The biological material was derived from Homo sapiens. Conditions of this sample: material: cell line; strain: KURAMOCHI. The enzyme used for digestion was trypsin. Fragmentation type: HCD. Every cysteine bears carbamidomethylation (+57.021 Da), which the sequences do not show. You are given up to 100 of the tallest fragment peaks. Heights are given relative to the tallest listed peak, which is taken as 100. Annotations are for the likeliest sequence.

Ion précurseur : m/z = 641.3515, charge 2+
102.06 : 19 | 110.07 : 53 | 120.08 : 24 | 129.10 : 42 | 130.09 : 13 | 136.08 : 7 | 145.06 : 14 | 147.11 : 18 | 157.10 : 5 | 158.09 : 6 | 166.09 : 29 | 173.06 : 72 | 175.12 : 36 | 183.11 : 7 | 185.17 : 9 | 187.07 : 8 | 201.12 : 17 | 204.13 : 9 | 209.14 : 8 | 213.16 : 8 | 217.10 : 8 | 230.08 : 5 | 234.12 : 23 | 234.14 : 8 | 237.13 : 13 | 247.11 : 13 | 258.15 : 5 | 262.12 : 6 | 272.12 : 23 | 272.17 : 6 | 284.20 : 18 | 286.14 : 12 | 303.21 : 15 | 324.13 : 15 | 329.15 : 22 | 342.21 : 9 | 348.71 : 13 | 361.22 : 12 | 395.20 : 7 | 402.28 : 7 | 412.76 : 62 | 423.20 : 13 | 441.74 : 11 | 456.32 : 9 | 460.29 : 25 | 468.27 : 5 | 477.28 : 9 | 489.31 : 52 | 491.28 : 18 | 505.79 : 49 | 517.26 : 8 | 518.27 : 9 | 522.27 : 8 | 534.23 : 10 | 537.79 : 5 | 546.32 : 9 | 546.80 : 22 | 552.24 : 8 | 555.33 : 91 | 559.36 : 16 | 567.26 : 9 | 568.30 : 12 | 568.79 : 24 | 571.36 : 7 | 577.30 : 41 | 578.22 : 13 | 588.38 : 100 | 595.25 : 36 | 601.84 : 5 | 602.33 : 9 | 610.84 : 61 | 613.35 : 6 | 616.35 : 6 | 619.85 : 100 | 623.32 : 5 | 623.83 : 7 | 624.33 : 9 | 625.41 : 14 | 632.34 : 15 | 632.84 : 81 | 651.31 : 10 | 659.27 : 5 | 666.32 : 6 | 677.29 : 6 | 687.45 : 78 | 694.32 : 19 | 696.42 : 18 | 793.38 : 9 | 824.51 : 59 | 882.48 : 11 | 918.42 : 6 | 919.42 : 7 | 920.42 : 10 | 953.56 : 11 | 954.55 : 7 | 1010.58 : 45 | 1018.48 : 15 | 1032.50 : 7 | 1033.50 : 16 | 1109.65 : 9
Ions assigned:
y1+ +K 147.11
y2+ +R 303.21
y3+ +V 402.28
y4+ +S 489.31
y5+ +V 588.38
y6+ +V 687.45
y7+ +H 824.51
y7++ 412.76
y8+ +E 953.56
y8++ 477.28
y9+ +G 1010.58
y9++ 505.79
y10+ +V 1109.65
y10++ 555.33
b1+ +[Carbamyl]-E 173.06
b2+ +V 272.12
b3+ +G 329.15
b5+ +EH 595.25
b6+ +V 694.32
b7+ +V 793.38
b10++ +SVR 568.30
y1-H2O+ 129.10
y1-NH3+ 130.09
y5-NH3+ 571.36
y8-H2O++ 468.27
y10-H2O++ 546.32
a1+ 145.06
a5+ 567.26
a6+ 666.32
precursor-H2O++ 632.34
precursor-NH3++ 632.84
int. VG 157.10
int. GE 187.07
int. HV-CO 209.14
int. HV 237.13
int. VGE 286.14
int. GEH 324.13
int. VGEH 423.20
E immonium 102.06
H immonium 110.07
Rank 1: [Carbamyl]-EVGEHVVSVRK
Probability: 99%
Modified residues: carbamylation on the N-terminus | Error: +3.7 ppm | Intensity explained: 57% | Bonds covered: 10 of 10 | Protein match: Filamin-C (FLNC, Q14315) | Organism: Homo sapiens | Precursor neutral mass: 1280.688 Da